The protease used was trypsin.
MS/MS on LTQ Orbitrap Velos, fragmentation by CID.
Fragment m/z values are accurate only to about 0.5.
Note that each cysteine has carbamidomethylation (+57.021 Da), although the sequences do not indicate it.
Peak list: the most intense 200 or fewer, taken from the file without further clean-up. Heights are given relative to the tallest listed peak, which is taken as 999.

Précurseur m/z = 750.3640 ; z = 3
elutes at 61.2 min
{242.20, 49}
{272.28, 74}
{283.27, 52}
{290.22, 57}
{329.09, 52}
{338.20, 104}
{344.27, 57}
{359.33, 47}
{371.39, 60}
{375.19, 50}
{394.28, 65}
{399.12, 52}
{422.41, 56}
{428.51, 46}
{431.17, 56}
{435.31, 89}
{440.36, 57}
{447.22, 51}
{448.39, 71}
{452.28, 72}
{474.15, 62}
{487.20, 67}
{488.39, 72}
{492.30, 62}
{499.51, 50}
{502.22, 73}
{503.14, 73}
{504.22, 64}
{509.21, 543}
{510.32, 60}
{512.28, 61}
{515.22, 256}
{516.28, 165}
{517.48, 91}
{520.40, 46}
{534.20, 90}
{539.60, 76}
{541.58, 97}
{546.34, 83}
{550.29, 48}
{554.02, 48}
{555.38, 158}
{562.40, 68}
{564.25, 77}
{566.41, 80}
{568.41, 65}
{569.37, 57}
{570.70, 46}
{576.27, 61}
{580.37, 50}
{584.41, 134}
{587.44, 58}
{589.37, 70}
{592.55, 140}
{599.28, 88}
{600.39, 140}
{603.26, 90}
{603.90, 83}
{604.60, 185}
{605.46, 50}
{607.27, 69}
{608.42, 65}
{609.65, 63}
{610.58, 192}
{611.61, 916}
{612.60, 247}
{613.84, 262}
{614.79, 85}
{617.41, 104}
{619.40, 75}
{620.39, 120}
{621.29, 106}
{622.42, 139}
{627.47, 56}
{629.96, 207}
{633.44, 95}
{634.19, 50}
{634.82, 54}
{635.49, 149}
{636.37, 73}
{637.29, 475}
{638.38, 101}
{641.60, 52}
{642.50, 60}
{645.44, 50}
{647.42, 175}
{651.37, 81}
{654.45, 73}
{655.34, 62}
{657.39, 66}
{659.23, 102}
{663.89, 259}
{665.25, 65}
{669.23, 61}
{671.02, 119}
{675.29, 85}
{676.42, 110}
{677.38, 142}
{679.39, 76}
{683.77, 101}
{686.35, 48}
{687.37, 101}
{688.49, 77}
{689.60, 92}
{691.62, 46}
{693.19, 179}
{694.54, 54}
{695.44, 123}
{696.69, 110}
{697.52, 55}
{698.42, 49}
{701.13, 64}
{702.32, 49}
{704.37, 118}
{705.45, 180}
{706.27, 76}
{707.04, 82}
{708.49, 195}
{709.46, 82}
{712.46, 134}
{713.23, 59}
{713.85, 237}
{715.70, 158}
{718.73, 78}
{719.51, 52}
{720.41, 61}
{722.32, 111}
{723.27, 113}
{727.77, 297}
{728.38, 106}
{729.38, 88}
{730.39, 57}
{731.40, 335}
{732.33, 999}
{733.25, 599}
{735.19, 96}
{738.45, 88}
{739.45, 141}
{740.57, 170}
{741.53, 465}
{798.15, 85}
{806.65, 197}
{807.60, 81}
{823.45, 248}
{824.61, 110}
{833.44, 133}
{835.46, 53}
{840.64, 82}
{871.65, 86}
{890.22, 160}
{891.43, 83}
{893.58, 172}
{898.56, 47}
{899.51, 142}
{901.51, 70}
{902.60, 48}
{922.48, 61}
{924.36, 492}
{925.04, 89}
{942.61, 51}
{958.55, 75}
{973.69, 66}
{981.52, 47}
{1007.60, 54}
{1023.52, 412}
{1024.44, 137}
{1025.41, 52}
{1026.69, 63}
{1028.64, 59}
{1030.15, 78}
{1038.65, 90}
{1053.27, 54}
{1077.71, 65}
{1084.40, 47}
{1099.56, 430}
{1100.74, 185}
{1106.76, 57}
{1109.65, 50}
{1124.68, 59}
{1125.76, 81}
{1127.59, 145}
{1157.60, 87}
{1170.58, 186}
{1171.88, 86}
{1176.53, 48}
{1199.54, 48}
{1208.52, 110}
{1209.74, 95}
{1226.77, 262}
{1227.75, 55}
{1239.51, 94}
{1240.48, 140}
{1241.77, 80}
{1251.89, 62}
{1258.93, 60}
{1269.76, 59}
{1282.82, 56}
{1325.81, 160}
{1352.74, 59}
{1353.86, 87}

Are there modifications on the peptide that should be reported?
Negative.

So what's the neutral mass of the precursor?
2248.070 Da, calculated as (m/z − 1.00728) × 3.

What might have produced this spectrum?
ATSPNLQGEQTVVTDAQGNYR
Estimated probability: 99%

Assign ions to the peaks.
338.20 is y2, 452.28 is y3, 509.21 is y4, 510.32 is y4 13C, 584.41 is b6, 613.84 is b12++, 637.29 is y5, 638.38 is y5 13C, 676.42 is y12++, 708.49 is y6, 709.46 is y6 13C, 712.46 is b7, 713.85 is b14++, 823.45 is y7, 824.61 is y7 13C, 833.44 is y15++, 890.22 is y16++, 898.56 is b9, 899.51 is b18++, 924.36 is y8, 1023.52 is y9, 1024.44 is y9 13C, 1127.59 is b11, 1226.77 is b12, 1227.75 is b12 13C, 1325.81 is b13

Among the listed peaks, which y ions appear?
y2, y3, y4, y5, y6, y7, y8, y9, y12, y15 and y16.